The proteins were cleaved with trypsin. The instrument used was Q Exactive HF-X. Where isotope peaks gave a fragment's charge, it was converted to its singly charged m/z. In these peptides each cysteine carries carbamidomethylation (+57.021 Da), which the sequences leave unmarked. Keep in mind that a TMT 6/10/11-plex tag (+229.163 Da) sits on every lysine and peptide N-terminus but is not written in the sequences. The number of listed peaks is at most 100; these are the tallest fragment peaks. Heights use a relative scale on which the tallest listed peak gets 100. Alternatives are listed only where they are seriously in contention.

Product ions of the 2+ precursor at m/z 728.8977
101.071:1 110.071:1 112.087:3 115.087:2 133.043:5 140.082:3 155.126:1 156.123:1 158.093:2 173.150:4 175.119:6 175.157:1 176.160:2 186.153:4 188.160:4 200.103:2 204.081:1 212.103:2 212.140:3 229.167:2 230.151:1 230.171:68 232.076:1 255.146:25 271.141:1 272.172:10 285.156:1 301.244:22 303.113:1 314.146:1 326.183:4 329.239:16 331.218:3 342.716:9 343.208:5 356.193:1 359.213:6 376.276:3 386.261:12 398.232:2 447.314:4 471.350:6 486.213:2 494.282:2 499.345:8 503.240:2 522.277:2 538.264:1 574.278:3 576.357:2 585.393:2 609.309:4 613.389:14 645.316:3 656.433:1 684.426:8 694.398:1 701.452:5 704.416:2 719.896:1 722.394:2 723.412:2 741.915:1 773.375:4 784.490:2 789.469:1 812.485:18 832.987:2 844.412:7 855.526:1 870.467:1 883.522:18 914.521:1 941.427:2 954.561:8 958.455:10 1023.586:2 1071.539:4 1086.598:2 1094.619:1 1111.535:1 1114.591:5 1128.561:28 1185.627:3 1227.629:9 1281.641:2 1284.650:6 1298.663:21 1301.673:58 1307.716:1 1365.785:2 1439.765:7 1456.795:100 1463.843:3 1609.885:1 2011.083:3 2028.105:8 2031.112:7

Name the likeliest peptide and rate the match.
  VGLNAQAACAPR [99%]

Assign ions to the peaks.
175.119 y1+, 272.172 y2+, 343.208 y3+, 503.240 y4+, 574.278 y5+, 645.316 y6+, 773.375 y7+, 844.412 y8+, 958.455 y9+, 1071.539 y10+, 1128.561 y11+, 329.239 b1+, 386.261 b2+, 499.345 b3+, 613.389 b4+, 684.426 b5+, 812.485 b6+, 883.522 b7+, 954.561 b8+, 1114.591 b9+, 1185.627 b10+, 158.093 y1-NH3+, 255.146 y2-NH3+, 326.183 y3-NH3+, 486.213 y4-NH3+, 941.427 y9-NH3+, 1111.535 y11-NH3+, 301.244 a1+, 471.350 a3+, 585.393 a4+, 656.433 a5+, 784.490 a6+, 855.526 a7+, 1086.598 a9+, 719.896 parent-H2O++, 1456.795 parent+, 271.141 int AQA, 285.156 int GLN, 303.113 int AAC, 314.146 int NAQ, 356.193 int GLNA, 101.071 Q immonium, 112.087 R-NH3 immonium, 133.043 C(cam) immonium, 230.171 tag ion